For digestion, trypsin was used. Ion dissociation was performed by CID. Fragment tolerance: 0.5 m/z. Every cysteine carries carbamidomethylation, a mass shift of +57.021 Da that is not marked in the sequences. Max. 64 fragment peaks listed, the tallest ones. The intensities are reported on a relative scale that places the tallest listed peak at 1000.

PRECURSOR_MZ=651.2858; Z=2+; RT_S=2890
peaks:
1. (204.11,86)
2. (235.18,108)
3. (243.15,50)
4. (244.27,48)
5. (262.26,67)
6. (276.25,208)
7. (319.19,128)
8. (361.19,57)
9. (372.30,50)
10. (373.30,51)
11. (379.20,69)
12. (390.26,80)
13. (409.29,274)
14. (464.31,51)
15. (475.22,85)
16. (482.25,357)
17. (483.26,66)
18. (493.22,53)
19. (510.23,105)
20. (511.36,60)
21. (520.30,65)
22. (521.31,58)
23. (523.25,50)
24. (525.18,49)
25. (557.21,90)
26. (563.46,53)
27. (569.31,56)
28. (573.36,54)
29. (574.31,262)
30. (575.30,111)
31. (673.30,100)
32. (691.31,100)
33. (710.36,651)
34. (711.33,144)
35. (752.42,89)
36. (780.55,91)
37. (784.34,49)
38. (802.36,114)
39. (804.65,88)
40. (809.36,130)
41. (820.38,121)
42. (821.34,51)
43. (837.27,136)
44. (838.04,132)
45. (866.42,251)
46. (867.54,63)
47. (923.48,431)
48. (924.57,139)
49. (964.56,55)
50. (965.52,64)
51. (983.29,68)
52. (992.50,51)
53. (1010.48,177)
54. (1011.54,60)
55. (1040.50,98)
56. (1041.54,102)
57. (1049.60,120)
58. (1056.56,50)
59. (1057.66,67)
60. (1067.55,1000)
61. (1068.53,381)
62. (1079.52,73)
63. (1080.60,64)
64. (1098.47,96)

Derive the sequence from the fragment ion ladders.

Precursor at m/z 651.2858 and 2+, hence neutral mass 1300.557 Da.

The y series is read from the C-terminus and starts from water plus a proton (19.018):
y2 204.11: +185.09 = tentatively A + N, or G + K/Q, order unknown
y3 319.19: +115.08 = D
y4 482.25: +163.06 = Y
y6 710.36: +228.11 = tentatively D + L/I, or E + V, or M + P, or N + N, order unknown
y7 809.36: +99.00 = V
y8 866.42: +57.06 = G
y9 923.48: +57.06 = G
y10 1010.48: +87.00 = S
y11 1067.55: +57.07 = G
Taking the last y ion from MH+ leaves 234.01 = tentatively A + Y, or F + S, or H + P, or M(+15.99) + S, order unknown

b ladder (N-terminus first), start = proton (1.007):
b2 235.18: +234.17 = tentatively A + Y, or F + S, or H + P, or M(+15.99) + S, order unknown
b4 379.20: +144.02 = tentatively G + S, order unknown
b? 493.22: +114.02 = possibly N, or G + G
b? 691.31: +198.09 = tentatively P + T, or V + V, order unknown
b? 820.38: +129.07 = E
b? 983.29: +162.91 = Y
b? 1098.47: +115.18 = D
Gap from the last b ion to MH+ - H2O: 185.08 = tentatively A + N, or G + K/Q, order unknown

Given the precursor mass, the b ion at 691.31 and the y ion at 710.36 break bonds that are 99.10 apart: V

Partial sequence: [234.17 Da]GSGGVVEYD[185.09 Da].

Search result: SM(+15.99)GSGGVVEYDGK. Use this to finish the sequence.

234.17 Da is SM(+15.99), whose residues add up to 234.067.
185.09 Da is GK, whose residues add up to 185.116.
Peptide mass: 1300.561 Da (calculated).

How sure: 99%
Marked peaks: 204.11: y2, 235.18: b2, 319.19: y3, 361.19: b4-H2O, 379.20: b4, 464.31: y4-H2O, 475.22: b6-H2O, 482.25: y4, 483.26: y4 13C, 493.22: b6, 574.31: b7-H2O, 575.30: b7-H2O 13C, 673.30: b8-H2O, 691.31: b8, 710.36: y6, 711.33: y6 13C, 802.36: b9-H2O, 809.36: y7, 820.38: b9, 821.34: b9 13C, 866.42: y8, 867.54: y8 13C, 923.48: y9, 924.57: y9 13C, 965.52: b10-H2O, 983.29: b10, 992.50: y10-H2O, 1010.48: y10, 1011.54: y10 13C, 1049.60: y11-H2O, 1067.55: y11, 1068.53: y11 13C, 1098.47: b11